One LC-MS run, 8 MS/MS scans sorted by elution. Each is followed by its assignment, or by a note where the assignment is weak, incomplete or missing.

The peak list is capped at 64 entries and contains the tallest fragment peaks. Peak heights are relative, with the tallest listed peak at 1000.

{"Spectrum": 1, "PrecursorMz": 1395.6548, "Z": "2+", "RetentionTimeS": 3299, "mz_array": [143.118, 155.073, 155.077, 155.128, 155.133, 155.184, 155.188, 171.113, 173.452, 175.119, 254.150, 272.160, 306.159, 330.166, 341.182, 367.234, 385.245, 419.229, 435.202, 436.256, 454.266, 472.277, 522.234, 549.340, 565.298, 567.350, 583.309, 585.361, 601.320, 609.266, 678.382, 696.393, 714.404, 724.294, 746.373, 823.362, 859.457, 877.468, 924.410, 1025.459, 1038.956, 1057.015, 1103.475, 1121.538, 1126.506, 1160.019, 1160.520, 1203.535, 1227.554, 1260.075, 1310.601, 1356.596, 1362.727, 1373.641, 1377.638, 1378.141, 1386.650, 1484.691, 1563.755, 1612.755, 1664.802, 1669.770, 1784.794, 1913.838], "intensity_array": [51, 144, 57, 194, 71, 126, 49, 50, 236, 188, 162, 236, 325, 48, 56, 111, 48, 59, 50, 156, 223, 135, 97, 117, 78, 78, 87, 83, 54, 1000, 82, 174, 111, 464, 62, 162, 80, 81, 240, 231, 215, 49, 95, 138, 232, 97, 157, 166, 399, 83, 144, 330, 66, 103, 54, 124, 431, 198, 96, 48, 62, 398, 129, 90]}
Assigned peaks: y1 (175.119) | y2 (306.159) | y3 (435.202) | y4 (522.234) | y5 (609.266) | y6 (724.294) | y7 (823.362) | y8 (924.410) | y9 (1025.459) | y10 (1126.506) | y11 (1227.554) | y12 (1356.596) | y13 (1484.691) | y14 (1612.755) | y15 (1669.770) | y16 (1784.794) | y17 (1913.838) | y18^2+ (1038.956) | y19^2+ (1103.475) | y20^2+ (1160.019) | y21^2+ (1203.535) | y22^2+ (1260.075) | y23^2+ (1310.601) | b2 (171.113) | b3 (272.160) | b4 (385.245) | b5 (472.277) | b6 (585.361) | b7 (714.404) | b8 (877.468) | b10 (1121.538) | b14 (1563.755) | b15 (1664.802) | b3-H2O (254.150) | b4-H2O (367.234) | b5-H2O (454.266) | b6-H2O (567.350) | b7-H2O (696.393) | b8-H2O (859.457) | a2 (143.118) | parent-H2O^2+ (1386.650) | int. SLE (330.166) | y20^2+ isotope (1160.520)
Proposed peptides:
* GLTLSLEYEDGQKETTTTVDSSEMR (confidence 99%)
Chemical formula: C115H188N30O48S; Precursor error: +1.3 ppm; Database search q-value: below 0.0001

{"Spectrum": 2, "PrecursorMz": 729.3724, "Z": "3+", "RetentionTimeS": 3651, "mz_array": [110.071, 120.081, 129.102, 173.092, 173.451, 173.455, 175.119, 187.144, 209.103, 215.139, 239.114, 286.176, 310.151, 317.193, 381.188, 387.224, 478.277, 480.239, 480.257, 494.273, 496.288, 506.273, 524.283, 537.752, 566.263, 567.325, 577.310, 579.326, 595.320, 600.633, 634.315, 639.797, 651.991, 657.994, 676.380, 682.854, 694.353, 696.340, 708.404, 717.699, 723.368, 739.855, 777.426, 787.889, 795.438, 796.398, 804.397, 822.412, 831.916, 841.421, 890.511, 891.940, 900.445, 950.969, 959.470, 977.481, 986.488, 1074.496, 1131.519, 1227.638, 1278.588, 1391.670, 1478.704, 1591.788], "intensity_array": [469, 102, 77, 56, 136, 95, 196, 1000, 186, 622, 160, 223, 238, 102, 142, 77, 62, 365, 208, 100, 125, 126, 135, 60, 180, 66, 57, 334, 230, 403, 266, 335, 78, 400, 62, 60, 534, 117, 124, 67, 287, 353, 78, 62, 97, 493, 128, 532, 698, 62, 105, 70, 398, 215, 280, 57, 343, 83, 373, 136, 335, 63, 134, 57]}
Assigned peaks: y1 (175.119) | y3 (317.193) | y4 (480.257) | y5 (579.326) | y6 (694.353) | y7 (822.412) | y8 (959.470) | y8^2+ (480.239) | y9 (1074.496) | y9^2+ (537.752) | y10 (1131.519) | y10^2+ (566.263) | y11 (1278.588) | y11^2+ (639.797) | y12 (1391.670) | y12^2+ (696.340) | y13 (1478.704) | y13^2+ (739.855) | y14 (1591.788) | y14^2+ (796.398) | y15^2+ (831.916) | y16^2+ (900.445) | y17^2+ (950.969) | y17^3+ (634.315) | y18^2+ (986.488) | y18^3+ (657.994) | b2 (215.139) | b3 (286.176) | b4 (387.224) | b5 (524.283) | b6 (595.320) | b7 (708.404) | b8 (795.438) | b12 (1227.638) | b13^2+ (682.854) | b15^2+ (804.397) | y14-NH3^2+ (787.889) | y16-NH3^2+ (891.940) | y18-H2O^2+ (977.481) | b5-H2O (506.273) | b6-H2O (577.310) | b8-H2O (777.426) | b9-H2O (890.511) | a2 (187.144) | a5 (496.288) | a6 (567.325) | parent-H2O^3+ (723.368) | int. AT (173.092) | int. HA (209.103) | int. TH (239.114) | int. ATH (310.151) | int. ATHA (381.188) | imm(H) (110.071) | imm(F) (120.081)
Proposed peptides:
* TLATHALSIFGDHQDVYAAR (confidence 99%)
Chemical formula: C97H148N28O30; Precursor error: +1.7 ppm; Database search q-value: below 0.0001

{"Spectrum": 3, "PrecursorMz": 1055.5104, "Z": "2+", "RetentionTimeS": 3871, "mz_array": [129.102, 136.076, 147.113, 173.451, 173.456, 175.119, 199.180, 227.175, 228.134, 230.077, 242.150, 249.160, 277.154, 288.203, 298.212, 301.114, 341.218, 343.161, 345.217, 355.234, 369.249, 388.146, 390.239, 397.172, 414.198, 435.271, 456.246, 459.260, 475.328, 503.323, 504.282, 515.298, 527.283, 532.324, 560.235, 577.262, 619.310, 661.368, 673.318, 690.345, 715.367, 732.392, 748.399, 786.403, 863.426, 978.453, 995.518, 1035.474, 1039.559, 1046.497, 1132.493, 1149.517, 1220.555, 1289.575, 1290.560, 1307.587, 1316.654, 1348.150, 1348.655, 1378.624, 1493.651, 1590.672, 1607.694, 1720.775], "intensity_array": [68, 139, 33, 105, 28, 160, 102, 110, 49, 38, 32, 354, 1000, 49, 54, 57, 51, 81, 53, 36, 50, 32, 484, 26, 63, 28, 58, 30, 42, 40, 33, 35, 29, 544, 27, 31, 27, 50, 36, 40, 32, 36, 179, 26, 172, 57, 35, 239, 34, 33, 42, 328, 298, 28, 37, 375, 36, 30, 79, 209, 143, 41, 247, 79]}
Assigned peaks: y1 (175.119) | y2 (288.203) | y3 (435.271) | y4 (532.324) | y5 (661.368) | y6 (748.399) | y7 (863.426) | y8 (978.453) | y9 (1035.474) | y10 (1149.517) | y11 (1220.555) | y12 (1307.587) | y13 (1378.624) | y14 (1493.651) | y15 (1607.694) | y16 (1720.775) | b2 (277.154) | b3 (390.239) | b4 (503.323) | b6 (732.392) | y4-NH3 (515.298) | y10-NH3 (1132.493) | y12-H2O (1289.575) | y12-NH3 (1290.560) | y15-NH3 (1590.672) | b6-NH3 (715.367) | b7-NH3 (786.403) | a2 (249.160) | a4 (475.328) | parent-H2O^2+ (1046.497) | int. II-CO (199.180) | int. II (227.175) | int. IN (228.134) | int. ND (230.077) | int. NDA (301.114) | int. IIN (341.218) | int. IND (343.161) | int. NDAS (388.146) | int. INDA (414.198) | int. IIND (456.246) | int. YIIN (504.282) | imm(Y) (136.076)
Proposed peptides:
* LYIINDASANGDDSEPFIR (confidence 99%)
Chemical formula: C92H140N24O33; Precursor error: +2.3 ppm; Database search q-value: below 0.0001

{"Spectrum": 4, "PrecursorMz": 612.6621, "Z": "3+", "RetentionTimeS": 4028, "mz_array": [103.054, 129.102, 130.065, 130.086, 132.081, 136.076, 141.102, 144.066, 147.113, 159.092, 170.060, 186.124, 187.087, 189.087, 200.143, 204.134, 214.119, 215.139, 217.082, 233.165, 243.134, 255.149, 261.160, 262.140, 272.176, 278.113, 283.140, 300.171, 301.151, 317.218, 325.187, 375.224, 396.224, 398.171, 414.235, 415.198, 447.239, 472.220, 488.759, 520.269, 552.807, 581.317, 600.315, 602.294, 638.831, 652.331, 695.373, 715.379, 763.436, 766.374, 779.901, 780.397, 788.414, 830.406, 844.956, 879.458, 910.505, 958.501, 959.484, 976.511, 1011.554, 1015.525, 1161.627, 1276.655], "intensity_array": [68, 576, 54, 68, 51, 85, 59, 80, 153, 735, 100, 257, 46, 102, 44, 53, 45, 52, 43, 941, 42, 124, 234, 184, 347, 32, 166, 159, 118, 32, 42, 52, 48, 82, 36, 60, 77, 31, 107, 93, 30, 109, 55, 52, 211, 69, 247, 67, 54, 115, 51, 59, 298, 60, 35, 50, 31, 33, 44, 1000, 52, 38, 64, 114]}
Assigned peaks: y1 (147.113) | y2 (262.140) | y3 (375.224) | y5 (652.331) | y6 (766.374) | y7 (879.458) | y8 (976.511) | y8^2+ (488.759) | y9^2+ (552.807) | y10 (1161.627) | y10^2+ (581.317) | y11 (1276.655) | y11^2+ (638.831) | y12^2+ (695.373) | y13^2+ (788.414) | y14^2+ (844.956) | b2 (261.160) | b3 (447.239) | y1-H2O (129.102) | y1-NH3 (130.086) | y8-H2O (958.501) | y8-NH3 (959.484) | y13-NH3^2+ (779.901) | a2 (233.165) | int. GK (186.124) | int. LW-CO (272.176) | int. NY (278.113) | int. LW (300.171) | int. DGK (301.151) | int. PLN (325.187) | int. LDGK (414.235) | int. WLD (415.198) | int. WLDG (472.220) | int. PLNYN (602.294) | int. PLNYNI (715.379) | imm(Y) (136.076) | imm(W) (159.092) | y13-NH3^2+ isotope (780.397)
Proposed peptides:
* FLWLDGKPLNYNIDK (confidence 99%)
Chemical formula: C88H130N20O23; Precursor error: +1.5 ppm; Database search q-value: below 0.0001

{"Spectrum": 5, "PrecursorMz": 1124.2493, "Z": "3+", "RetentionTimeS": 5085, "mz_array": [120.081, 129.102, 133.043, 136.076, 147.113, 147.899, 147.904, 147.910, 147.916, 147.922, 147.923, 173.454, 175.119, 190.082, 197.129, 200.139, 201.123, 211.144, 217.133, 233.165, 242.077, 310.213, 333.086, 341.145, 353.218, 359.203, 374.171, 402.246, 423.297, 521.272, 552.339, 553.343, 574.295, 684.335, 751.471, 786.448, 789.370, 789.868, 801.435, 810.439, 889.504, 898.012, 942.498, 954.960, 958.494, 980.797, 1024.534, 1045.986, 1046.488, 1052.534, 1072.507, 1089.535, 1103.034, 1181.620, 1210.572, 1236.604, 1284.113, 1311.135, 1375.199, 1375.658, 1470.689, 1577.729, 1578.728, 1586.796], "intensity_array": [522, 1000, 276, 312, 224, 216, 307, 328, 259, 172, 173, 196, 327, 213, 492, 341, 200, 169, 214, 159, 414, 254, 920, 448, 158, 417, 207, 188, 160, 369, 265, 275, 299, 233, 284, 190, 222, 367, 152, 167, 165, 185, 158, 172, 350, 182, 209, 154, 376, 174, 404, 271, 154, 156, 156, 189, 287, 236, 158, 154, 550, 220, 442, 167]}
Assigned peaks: y1 (175.119) | y3 (402.246) | y5 (574.295) | y7 (786.448) | y9 (958.494) | y10 (1089.535) | y11 (1236.604) | y14 (1577.729) | y14^2+ (789.370) | b2 (200.139) | b7 (751.471) | y10-NH3 (1072.507) | int. PVI (310.213) | int. PVIL (423.297) | int. PVILE (552.339) | imm(F) (120.081) | y14^2+ isotope (789.868)
Proposed peptides:
* AKPVILEPIM[Oxidation]KVEVETPEDFMGDVIGDLNR (confidence 90%)
Chemical formula: C149H244N36O48S2; Precursor error: +1.8 ppm; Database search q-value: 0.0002

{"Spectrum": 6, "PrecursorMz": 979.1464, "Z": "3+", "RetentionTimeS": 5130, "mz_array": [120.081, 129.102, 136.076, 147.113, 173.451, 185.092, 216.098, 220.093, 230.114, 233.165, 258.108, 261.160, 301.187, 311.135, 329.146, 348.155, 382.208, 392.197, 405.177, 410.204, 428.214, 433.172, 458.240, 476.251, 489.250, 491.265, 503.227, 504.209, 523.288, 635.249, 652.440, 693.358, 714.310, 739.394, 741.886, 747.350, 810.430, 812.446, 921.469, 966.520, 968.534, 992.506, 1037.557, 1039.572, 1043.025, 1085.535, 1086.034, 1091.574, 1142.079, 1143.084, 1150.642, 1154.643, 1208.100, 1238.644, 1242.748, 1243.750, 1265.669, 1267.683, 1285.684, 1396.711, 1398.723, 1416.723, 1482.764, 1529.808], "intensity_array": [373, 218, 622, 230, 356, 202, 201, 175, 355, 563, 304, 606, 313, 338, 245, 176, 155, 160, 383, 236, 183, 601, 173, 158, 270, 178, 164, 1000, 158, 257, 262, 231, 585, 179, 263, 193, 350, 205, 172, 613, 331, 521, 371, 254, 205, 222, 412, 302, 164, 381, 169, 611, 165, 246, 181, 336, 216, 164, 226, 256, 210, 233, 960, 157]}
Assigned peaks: y1 (147.113) | y4 (491.265) | y7 (812.446) | y9 (968.534) | y10 (1039.572) | y12 (1267.683) | y13 (1398.723) | b2 (230.114) | y1-H2O (129.102) | b4-NH3 (433.172) | b5-H2O (503.227) | b5-NH3 (504.209) | b6-NH3 (635.249) | b7-H2O (747.350) | int. LC[Carbamidomethyl]AI (458.240) | imm(Y) (136.076)
Proposed peptides:
* QTGYAMLSSGSVQQVMDLAGVAHLC[Carbamidomethyl]AIK (confidence 90%)
Chemical formula: C125H207N35O40S3; Precursor error: -7.8 ppm

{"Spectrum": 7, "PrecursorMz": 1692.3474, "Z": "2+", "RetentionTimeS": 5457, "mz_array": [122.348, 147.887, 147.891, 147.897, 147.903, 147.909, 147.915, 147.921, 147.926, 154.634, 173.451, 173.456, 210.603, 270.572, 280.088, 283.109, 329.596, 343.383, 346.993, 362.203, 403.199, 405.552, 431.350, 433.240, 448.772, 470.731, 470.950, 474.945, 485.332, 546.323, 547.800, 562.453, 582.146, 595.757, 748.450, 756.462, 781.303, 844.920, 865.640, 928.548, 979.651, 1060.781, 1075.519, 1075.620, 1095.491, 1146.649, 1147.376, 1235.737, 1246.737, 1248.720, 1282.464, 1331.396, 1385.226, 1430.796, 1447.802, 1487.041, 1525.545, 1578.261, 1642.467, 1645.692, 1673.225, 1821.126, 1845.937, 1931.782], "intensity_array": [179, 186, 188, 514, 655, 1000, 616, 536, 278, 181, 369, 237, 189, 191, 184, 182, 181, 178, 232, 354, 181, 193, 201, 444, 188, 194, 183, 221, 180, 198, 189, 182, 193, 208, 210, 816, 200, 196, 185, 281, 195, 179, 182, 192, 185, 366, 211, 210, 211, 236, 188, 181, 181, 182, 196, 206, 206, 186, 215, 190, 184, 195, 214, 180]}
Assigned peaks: y4 (362.203) | y5 (433.240) | y6 (546.323) | y8 (756.462) | y10 (928.548) | y11 (1075.620) | y12 (1146.649) | y16 (1430.796)
Proposed peptides:
* TAYTSVSSDDNVILGMGNGAGGAVAFTAPLIAGASK (confidence 60%)
* another sequence or form (confidence 40%)

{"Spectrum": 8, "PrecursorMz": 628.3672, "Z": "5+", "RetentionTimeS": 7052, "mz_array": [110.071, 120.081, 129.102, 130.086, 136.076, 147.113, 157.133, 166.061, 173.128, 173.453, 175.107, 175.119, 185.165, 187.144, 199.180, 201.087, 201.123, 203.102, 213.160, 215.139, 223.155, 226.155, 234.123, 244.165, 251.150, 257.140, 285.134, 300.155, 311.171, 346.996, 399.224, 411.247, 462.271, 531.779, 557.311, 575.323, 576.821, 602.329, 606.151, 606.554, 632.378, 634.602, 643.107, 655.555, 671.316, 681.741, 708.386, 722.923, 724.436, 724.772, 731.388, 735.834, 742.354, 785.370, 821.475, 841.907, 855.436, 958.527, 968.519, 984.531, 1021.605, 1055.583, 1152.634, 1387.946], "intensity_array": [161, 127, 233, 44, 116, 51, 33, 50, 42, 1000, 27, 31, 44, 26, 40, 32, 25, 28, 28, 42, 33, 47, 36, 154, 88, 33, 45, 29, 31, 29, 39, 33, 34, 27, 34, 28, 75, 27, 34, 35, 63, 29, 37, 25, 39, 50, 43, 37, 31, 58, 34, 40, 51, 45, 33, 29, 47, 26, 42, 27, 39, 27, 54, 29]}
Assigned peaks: y1 (147.113) | y2 (244.165) | y7^2+ (411.247) | y9 (1021.605) | b2 (251.150) | b6 (742.354) | b7 (855.436) | b8 (968.519) | y1-H2O (129.102) | y1-NH3 (130.086) | y2-H2O (226.155) | a2 (223.155) | int. PVN (311.171) | imm(H) (110.071) | imm(Y) (136.076)
Proposed peptides:
* LHVDNYLIKPVNIKELLNSLHDVLLPK (confidence 90%)
Chemical formula: C146H241N37O39; Precursor error: -0.5 ppm; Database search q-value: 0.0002

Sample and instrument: The study's record names Sulfurospirillum multivorans and Sulfurospirillum cavolei NBRC 109482. Proteomics of Sulfurospirillum multivorans and Sulfurospirillum cavolei to study fermentative hydrogen production. Cells were grown on pyruvate alone (fermentation) or pyruvate with fumarate as electron acceptor (respiration), and their proteomes were compared to identify the hydrogenase and enzymes involved in fermentation. The sample: material: cells; extract: crude extract, short SDS gel cleanup. Digestion protease: trypsin. Tandem mass spectra were obtained on Orbitrap Fusion by means of HCD fragmentation.